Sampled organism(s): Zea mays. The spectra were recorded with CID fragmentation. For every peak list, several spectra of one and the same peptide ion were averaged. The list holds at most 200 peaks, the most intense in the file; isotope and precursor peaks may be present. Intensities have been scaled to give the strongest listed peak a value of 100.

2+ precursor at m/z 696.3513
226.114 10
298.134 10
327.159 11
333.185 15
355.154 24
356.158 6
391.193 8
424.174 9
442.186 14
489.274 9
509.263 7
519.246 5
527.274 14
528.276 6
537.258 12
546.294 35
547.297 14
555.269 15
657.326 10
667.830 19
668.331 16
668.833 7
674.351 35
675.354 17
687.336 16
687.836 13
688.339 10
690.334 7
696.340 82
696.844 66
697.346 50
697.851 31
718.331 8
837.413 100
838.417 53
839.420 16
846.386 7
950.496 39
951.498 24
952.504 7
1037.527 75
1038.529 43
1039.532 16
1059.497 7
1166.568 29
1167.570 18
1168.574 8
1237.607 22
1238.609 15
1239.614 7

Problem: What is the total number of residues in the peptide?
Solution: 13 amino acid residues.

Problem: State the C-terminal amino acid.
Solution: It is lysine (K).

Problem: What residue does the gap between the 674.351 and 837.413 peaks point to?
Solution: The spacing comes out at 163.062. That corresponds to tyrosine (Y), residue mass 163.063.

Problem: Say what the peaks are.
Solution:
333.185	y2
489.274	y4
546.294	y5
674.351	y6
837.413	y7
950.496	y8
1037.527	y9
1166.568	y10
1237.607	y11
667.830	y12++
226.114	b3
355.154	b4
442.186	b5
555.269	b6
718.331	b7
846.386	b8
1059.497	b11
657.326	y6-NH3
424.174	b5-H2O
537.258	b6-H2O
327.159	a4
527.274	a6
690.334	a7
687.336	parent-H2O++
696.340	parent++
298.134	PAE internal
356.158	b4 M+1
528.276	a6 M+1
547.297	y5 M+1
668.331	y12++ M+1
668.833	y12++ M+2
675.354	y6 M+1
687.836	parent-H2O++ M+1
688.339	parent-H2O++ M+2
696.844	parent++ M+1
697.346	parent++ M+2
697.851	parent++ M+3
838.417	y7 M+1
839.420	y7 M+2
951.498	y8 M+1
952.504	y8 M+2
1038.529	y9 M+1
1039.532	y9 M+2
1167.570	y10 M+1
1168.574	y10 M+2
1238.609	y11 M+1
1239.614	y11 M+2

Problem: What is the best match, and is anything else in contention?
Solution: GPAESIYQGGVWK (confidence 99%)

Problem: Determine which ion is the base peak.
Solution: At m/z 837.413: y7, corresponding to the last 7 residues (YQGGVWK), charge 1+.

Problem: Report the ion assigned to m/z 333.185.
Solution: Ion: y2. m/z: 333.185. Corresponds to the last 2 residues (WK), charge 1+.

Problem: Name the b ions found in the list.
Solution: b3, b4, b5, b6, b7, b8 and b11.

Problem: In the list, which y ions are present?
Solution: y2, y4, y5, y6, y7, y8, y9, y10, y11 and y12.